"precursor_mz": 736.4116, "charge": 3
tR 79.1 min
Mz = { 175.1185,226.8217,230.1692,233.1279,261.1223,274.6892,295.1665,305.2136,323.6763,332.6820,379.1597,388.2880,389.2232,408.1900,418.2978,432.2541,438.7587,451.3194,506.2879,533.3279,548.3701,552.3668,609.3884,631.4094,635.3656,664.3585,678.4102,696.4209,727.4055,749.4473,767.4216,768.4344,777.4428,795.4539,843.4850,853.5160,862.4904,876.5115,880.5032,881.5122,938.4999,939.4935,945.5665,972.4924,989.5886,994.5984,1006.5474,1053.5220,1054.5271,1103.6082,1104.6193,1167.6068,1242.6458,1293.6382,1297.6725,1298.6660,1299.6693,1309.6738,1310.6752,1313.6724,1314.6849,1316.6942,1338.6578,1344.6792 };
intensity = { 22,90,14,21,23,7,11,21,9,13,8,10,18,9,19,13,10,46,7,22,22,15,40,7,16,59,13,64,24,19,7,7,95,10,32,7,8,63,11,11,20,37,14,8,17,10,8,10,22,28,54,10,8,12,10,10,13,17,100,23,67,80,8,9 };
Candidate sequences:
1) (+304.21)-SNTGLVIDPYFSGTK(+304.21) 0.99
Mods: a TMTpro tag on the N-terminus and a TMTpro tag on K15
Formula: C88[13C]14H161N19[15N]4O30
Calculated monoisotopic mass: 2206.2131 Da
Error: -0.0 ppm
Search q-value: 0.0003
Observed mass: 2206.213 Da
Order taken from the database: S1-N2, T3-G4
Annotated peaks: {"y1": 451.3194, "y2": 552.3668, "y3": 609.3884, "y4": 696.4209, "y5": 843.4850, "y6": 1006.5474, "y7": 1103.6082, "b2": 506.2879, "b4": 664.3585, "b5": 777.4428, "b6": 876.5115, "b7": 989.5886, "b8": 1104.6193, "y4-H2O": 678.4102, "y9-NH3": 1314.6849, "a5": 749.4473, "internal PY-CO": 233.1279, "internal PY": 261.1223, "internal PYF": 408.1900, "tag ion": 305.2136}

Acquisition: Proteins were proteolysed with trypsin. MS instrument: Orbitrap Fusion Lumos.